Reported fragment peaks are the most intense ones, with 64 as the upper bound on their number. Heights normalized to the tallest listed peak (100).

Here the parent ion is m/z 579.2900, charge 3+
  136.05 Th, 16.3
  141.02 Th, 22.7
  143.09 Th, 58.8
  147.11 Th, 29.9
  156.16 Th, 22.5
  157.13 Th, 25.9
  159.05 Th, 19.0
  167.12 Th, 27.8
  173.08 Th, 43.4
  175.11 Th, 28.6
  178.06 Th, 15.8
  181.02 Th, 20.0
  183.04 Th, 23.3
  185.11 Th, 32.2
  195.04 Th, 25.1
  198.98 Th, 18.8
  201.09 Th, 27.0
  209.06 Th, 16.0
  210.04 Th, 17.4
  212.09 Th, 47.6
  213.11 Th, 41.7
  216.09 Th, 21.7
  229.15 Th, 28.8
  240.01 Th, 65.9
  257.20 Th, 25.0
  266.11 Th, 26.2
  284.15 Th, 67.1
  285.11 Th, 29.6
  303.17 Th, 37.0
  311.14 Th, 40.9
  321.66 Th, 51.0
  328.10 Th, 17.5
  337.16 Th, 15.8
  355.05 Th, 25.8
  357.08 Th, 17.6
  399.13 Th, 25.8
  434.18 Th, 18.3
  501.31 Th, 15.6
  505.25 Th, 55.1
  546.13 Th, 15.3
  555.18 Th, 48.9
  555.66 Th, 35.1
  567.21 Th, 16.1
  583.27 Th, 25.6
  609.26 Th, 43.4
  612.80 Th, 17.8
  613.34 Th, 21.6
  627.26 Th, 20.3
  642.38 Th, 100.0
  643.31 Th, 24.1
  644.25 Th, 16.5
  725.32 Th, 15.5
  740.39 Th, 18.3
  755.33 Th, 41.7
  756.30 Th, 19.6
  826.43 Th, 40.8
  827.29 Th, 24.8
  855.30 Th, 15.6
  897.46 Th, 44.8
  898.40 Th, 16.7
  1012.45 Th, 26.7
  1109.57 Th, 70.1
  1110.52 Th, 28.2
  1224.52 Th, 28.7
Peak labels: y1 = 175.11; y3 = 434.18; y4 = 505.25; y5 = 642.38; y5^2 = 321.66; y6 = 755.33; y7 = 826.43; y8 = 897.46; y9 = 1012.45; y10 = 1109.57; y10^2 = 555.18; y11 = 1224.52; y11^2 = 612.80; y14^2 = 740.39; b2 = 257.20; b3 = 328.10; b4 = 399.13; b6 = 627.26; y1-18 = 157.13; b3-17 = 311.14; b6-18 = 609.26; a2 = 229.15; y5 13C = 643.31; y6 13C = 756.30; y7 13C = 827.29; y8 13C = 898.40; y10 13C = 1110.52
Best hit: (+57.02)-QAAAIDPDAALHAVC(+57.02)R (0.70)

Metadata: Enzyme used for proteolysis: trypsin. Fragmentation | HCD. Low-resolution MS/MS; allow 0.5 m/z on fragment masses.